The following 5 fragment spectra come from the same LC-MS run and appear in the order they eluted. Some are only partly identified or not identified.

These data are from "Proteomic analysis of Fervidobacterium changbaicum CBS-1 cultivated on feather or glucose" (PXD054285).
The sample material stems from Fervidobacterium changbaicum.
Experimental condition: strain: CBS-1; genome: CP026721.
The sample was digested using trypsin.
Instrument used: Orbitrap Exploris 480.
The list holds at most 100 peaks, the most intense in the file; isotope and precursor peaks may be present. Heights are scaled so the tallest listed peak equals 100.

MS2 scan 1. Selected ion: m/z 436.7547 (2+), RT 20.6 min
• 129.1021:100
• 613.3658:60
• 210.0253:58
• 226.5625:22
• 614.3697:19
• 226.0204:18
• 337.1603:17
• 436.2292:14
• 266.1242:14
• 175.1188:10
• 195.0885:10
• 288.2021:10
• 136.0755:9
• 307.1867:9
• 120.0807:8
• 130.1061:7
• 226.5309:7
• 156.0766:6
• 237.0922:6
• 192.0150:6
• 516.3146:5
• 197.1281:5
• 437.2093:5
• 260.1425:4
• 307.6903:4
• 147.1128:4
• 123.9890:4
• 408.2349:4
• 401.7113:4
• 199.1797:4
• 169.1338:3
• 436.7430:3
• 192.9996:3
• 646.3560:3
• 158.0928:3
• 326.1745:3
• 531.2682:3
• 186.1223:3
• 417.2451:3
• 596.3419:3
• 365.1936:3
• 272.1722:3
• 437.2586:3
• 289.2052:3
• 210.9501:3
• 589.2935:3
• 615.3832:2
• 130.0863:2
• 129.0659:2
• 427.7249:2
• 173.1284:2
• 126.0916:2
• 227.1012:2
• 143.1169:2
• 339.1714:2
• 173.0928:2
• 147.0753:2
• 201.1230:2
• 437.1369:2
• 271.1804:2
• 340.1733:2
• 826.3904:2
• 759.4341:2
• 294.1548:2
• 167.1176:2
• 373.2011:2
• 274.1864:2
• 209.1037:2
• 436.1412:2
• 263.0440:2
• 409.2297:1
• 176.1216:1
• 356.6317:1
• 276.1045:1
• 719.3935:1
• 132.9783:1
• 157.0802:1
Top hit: MKPVEIR [85%]
Elemental formula: C38H69N11O10S
Theoretical neutral mass: 871.4950 Da
From protein: Large ribosomal subunit protein uL29 (rpmC, A0ABX5QSJ6)
Taxon: Fervidobacterium changbaicum
Assigned peaks: 175.1188 [y1] | 288.2021 [y2] | 417.2451 [y3] | 516.3146 [y4] | 613.3658 [y5] | 307.1867 [y5++] | 260.1425 [b2] | 158.0928 [y1-NH3] | 596.3419 [y5-NH3] | 176.1216 [y1 M+1] | 289.2052 [y2 M+1] | 307.6903 [y5++ M+1] | 614.3697 [y5 M+1]

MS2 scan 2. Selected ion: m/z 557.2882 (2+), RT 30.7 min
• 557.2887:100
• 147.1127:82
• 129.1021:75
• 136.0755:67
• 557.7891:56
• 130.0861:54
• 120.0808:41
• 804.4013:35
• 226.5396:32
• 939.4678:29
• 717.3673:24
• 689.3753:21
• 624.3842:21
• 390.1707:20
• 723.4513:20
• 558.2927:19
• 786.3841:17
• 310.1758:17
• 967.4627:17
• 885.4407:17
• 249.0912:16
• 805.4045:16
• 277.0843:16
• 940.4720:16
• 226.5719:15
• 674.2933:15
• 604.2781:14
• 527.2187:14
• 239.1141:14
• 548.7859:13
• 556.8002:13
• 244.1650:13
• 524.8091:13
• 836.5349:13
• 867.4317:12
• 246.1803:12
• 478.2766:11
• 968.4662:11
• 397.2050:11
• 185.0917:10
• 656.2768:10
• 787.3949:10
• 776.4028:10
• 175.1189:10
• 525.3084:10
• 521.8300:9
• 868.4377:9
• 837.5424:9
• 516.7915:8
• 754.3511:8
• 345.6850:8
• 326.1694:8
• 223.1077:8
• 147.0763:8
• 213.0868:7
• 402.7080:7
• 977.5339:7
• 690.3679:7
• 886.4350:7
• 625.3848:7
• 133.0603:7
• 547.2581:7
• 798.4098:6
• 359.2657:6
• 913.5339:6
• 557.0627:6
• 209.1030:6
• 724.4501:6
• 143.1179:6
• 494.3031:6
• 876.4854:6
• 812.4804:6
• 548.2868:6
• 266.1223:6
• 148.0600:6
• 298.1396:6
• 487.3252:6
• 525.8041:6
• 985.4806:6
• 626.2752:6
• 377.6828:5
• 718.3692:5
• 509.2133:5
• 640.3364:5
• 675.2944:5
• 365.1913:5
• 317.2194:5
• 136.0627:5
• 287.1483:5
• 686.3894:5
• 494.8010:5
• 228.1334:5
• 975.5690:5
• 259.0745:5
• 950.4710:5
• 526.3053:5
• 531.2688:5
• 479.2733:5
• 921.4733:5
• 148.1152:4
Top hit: unknown

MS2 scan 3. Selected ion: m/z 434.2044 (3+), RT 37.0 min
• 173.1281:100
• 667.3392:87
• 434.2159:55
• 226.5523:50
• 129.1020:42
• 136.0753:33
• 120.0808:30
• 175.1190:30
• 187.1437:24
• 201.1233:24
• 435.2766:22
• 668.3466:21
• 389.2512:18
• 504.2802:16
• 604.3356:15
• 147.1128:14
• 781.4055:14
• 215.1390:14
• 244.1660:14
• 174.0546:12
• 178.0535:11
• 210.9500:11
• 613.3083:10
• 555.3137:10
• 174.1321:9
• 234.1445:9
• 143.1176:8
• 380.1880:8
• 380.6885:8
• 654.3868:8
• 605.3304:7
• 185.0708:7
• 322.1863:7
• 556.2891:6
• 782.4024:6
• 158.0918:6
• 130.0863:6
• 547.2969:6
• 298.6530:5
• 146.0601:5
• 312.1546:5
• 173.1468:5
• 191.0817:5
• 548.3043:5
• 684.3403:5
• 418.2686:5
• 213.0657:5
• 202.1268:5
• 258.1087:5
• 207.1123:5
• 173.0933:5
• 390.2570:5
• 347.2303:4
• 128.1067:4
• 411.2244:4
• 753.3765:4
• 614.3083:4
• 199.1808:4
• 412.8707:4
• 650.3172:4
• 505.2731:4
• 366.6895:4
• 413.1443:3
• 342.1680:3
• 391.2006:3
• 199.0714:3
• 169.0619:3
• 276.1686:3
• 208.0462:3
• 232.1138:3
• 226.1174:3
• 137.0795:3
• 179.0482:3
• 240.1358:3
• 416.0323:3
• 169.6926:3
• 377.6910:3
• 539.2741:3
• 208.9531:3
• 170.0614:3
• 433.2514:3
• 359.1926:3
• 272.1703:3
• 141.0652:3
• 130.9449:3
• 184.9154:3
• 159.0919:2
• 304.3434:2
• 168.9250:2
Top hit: M(ox)DEKPAGSFFR [80%]
Assigned peaks: 175.1190 [y1] | 322.1863 [y2] | 556.2891 [y4] | 613.3083 [y5] | 684.3403 [y6] | 781.4055 [y7] | 391.2006 [y7++] | 158.0918 [y1-NH3] | 199.0714 [b2-CH4SO] | 412.8707 [precursor-CH4SO+++] | 120.0808 [Imm-F] | 614.3083 [y5 M+1] | 782.4024 [y7 M+1]

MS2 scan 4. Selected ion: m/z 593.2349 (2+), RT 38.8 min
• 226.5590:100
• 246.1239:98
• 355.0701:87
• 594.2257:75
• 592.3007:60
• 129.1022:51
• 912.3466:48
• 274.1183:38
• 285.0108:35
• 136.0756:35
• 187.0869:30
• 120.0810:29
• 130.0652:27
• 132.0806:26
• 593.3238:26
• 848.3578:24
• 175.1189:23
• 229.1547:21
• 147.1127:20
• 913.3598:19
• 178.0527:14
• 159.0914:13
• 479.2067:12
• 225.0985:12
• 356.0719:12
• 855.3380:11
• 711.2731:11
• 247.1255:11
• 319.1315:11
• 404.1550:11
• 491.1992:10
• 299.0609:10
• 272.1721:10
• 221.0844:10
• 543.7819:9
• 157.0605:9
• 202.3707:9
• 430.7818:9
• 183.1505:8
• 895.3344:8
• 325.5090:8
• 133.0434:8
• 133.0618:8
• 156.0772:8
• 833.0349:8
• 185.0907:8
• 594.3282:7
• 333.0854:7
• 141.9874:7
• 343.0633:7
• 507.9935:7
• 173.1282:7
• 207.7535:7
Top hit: no reliable match

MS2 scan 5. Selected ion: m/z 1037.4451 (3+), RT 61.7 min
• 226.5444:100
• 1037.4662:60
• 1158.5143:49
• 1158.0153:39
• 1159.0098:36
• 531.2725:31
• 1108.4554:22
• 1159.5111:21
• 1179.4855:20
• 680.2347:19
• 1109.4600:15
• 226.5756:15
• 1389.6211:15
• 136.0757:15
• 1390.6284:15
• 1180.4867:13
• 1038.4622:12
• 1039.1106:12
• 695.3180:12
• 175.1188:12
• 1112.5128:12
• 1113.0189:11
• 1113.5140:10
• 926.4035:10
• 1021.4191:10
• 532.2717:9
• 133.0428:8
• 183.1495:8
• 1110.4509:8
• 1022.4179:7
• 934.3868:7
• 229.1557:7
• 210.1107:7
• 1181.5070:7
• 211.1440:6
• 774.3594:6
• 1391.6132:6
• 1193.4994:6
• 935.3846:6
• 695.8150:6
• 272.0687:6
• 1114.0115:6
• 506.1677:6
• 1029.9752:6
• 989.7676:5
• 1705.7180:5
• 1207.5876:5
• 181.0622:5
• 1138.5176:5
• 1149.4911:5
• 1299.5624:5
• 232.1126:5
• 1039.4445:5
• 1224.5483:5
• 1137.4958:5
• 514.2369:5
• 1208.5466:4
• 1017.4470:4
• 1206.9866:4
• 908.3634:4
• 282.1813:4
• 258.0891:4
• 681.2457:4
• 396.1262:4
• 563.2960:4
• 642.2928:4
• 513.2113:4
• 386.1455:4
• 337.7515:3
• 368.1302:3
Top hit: unknown